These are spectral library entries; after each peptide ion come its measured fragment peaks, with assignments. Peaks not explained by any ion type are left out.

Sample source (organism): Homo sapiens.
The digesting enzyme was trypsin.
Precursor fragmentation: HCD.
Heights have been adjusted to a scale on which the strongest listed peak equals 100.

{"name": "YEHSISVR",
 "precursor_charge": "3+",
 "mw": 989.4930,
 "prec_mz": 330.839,
 "ions": [[136.076, 100, "Imm-Y"], [361.220, 56, "y3"], [561.336, 54, "y5"], [175.119, 32, "y1"], [267.109, 22, "internal-EH"], [249.098, 21, "internal-EH-H2O"], [110.071, 20, "Imm-H"], [474.303, 15, "y4"], [349.701, 11, "y6++"], [274.188, 10, "y2"], [430.172, 10, "b3"], [405.217, 10, "y7-H2O++"], [158.093, 7, "y1-NH3"], [340.696, 6, "y6-H2O++"], [225.098, 6, "internal-HS"], [344.193, 6, "y3-NH3"], [543.325, 5, "y5-H2O"], [338.184, 5, "internal-HSI"]]}
Assignment confidence: almost certain, 99%

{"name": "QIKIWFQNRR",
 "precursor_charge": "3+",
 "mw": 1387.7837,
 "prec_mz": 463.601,
 "ions": [[457.928, 100, "p-NH3+++"], [457.597, 69, "p-H2O+++"], [574.326, 54, "y8++"], [453.737, 37, "y6++"], [510.279, 36, "y7++"], [175.119, 8, "y1"], [214.154, 7, "a2"], [224.139, 7, "b2-H2O"], [120.081, 6, "Imm-F"], [630.861, 6, "y9++"], [360.697, 6, "y5++"], [466.300, 5, "b4-NH3"], [565.812, 5, "y8-NH3++"], [703.362, 4, "y5-NH3"], [889.440, 4, "y6-NH3"], [383.220, 3, "y8+++"], [556.295, 3, "y4-NH3"], [159.091, 2, "Imm-W"], [428.236, 2, "y3-NH3"]]}
Assignment confidence: almost certain, 99%

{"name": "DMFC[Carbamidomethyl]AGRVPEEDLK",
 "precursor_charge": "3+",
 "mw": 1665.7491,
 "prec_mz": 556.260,
 "ions": [[219.080, 100, "a2"], [120.081, 97, "Imm-F"], [710.848, 96, "y12++"], [637.314, 80, "y11++"], [260.197, 57, "y2"], [147.113, 52, "y1"], [247.075, 48, "b2"], [129.103, 41, "y1-H2O"], [130.087, 28, "y1-NH3"], [730.366, 15, "y6"], [104.054, 14, "Imm-M"], [521.779, 9, "y9++"], [308.107, 9, "internal-FC[Carbamidomethyl]"], [133.043, 8, "Imm-C(cam)"], [471.174, 8, "internal-PEED"], [242.186, 4, "y2-H2O"], [375.224, 4, "y3"]]}
Assignment confidence: almost certain, 99%